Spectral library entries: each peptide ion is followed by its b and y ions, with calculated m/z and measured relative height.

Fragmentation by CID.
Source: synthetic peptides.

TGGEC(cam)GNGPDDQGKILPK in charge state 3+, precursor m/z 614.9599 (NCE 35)
216.098 3 b(3)
244.166 11 y(2)
328.229 2 y(6)++
345.140 9 b(4)
357.250 5 y(3)
392.258 6 y(7)++
449.771 14 y(8)++
470.334 4 y(4)
505.171 6 b(5)
507.285 2 y(9)++
555.811 11 y(10)++
562.193 18 b(6)
584.322 54 y(11)++
598.429 4 y(5)
641.344 11 y(12)++
655.450 6 y(6)
669.854 78 y(13)++
676.236 3 b(7)
687.273 1 b(14)++
733.257 3 b(8)
743.815 5 b(15)++
749.870 74 y(14)++
783.509 7 y(7)
800.357 10 b(16)++
814.391 24 y(15)++
830.310 1 b(9)
842.902 100 y(16)++
848.883 5 b(17)++
871.412 36 y(17)++
898.536 2 y(8)
945.337 3 b(10)
1060.364 3 b(11)

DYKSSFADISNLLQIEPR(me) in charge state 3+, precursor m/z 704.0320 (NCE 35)
204.100 1 b(3)++
286.187 57 y(2)
291.132 1 b(5)++
328.690 6 y(5)++
385.232 12 y(6)++
400.185 2 b(7)++
407.193 3 b(3)
415.230 53 y(3)
441.774 5 y(7)++
457.698 3 b(8)++
494.225 5 b(4)
498.795 4 y(8)++
514.240 9 b(9)++
528.314 66 y(4)
542.311 11 y(9)++
557.756 9 b(10)++
581.257 3 b(5)
598.854 4 y(10)++
614.778 17 b(11)++
656.373 100 y(5)
671.320 71 b(12)++
691.886 31 y(12)++
727.862 35 b(13)++
728.325 42 b(6)
765.420 3 y(13)++
769.457 57 y(6)
791.891 62 b(14)++
799.362 10 b(7)
848.433 70 b(15)++
852.452 5 y(15)++
882.541 7 y(7)
912.954 80 b(16)++
914.389 28 b(8)
916.499 8 y(16)++
961.481 8 b(17)++
996.584 4 y(8)
998.031 3 y(17)++
1027.473 11 b(9)
1083.616 9 y(9)
1114.505 4 b(10)
1228.548 5 b(11)
1341.632 6 b(12)
1454.716 5 b(13)

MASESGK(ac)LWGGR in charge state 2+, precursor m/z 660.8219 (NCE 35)
203.085 3 b(2)
232.140 9 y(2)
289.162 61 y(3)
290.117 8 b(3)
367.163 1 b(7)++
408.230 3 y(7)++
419.159 8 b(4)
451.746 6 y(8)++
475.241 100 y(4)
506.192 9 b(5)
516.745 2 b(9)++
545.255 5 b(10)++
559.783 55 y(10)++
563.213 7 b(6)
573.766 2 b(11)++
588.325 60 y(5)
595.302 12 y(11)++
733.319 15 b(7)
758.431 18 y(6)
815.452 50 y(7)
846.403 35 b(8)
902.484 64 y(8)
1031.527 14 y(9)
1032.482 46 b(9)
1089.503 11 b(10)
1118.559 28 y(10)
1146.525 5 b(11)
1189.596 5 y(11)

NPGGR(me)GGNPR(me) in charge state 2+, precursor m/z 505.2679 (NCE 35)
189.135 8 y(1)
212.103 11 b(2)
248.635 4 b(5)++
257.640 2 y(5)++
269.124 4 b(3)
277.146 4 b(6)++
286.187 12 y(2)
305.656 2 b(7)++
326.146 7 b(4)
342.699 5 y(6)++
362.678 4 b(8)++
371.209 4 y(7)++
400.230 20 y(3)
411.204 13 b(9)++
448.246 17 y(9)++
457.252 6 y(4)
496.263 100 b(5)
514.273 24 y(5)
553.284 2 b(6)
610.306 6 b(7)
684.390 2 y(6)
724.349 21 b(8)
798.433 2 y(8)
821.401 7 b(9)
895.486 2 y(9)

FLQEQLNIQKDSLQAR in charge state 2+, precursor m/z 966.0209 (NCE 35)
374.215 10 y(3)
389.218 12 b(3)
487.299 9 y(4)
518.261 10 b(4)
574.331 100 y(5)
586.823 5 y(10)++
643.365 2 y(11)++
646.320 11 b(5)
689.358 54 y(6)
707.394 16 y(12)++
759.404 11 b(6)
771.915 23 y(13)++
779.417 1 b(13)++
817.453 53 y(7)
835.945 32 y(14)++
843.446 2 b(14)++
873.446 9 b(7)
878.965 3 b(15)++
892.487 18 y(15)++
945.511 89 y(8)
986.531 19 b(8)
1058.595 40 y(9)
1114.589 10 b(9)
1172.638 93 y(10)
1242.684 3 b(10)
1285.722 49 y(11)
1357.711 43 b(11)
1413.781 16 y(12)
1444.743 5 b(12)
1542.823 15 y(13)
1557.827 3 b(13)
1670.882 2 y(14)
1685.886 3 b(14)
1756.923 4 b(15)

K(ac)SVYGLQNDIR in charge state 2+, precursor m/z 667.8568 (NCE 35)
258.145 12 b(2)
288.203 28 y(2)
289.153 2 b(5)++
357.213 41 b(3)
403.230 6 y(3)
517.273 22 y(4)
520.277 19 b(4)
539.288 3 y(9)++
577.298 3 b(5)
645.331 43 y(5)
690.382 6 b(6)
758.416 17 y(6)
815.437 100 y(7)
818.441 8 b(7)
932.484 4 b(8)
978.500 94 y(8)
1047.510 29 b(9)
1077.569 35 y(9)
1160.595 6 b(10)
1164.601 7 y(10)

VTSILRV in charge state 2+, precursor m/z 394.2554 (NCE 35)
118.086 3 y(1)
201.123 66 b(2)
274.187 6 y(2)
294.197 3 y(5)++
335.716 29 b(6)++
344.721 3 y(6)++
387.271 15 y(3)
500.355 7 y(4)
514.324 3 b(5)
587.388 100 y(5)
670.425 15 b(6)
688.435 7 y(6)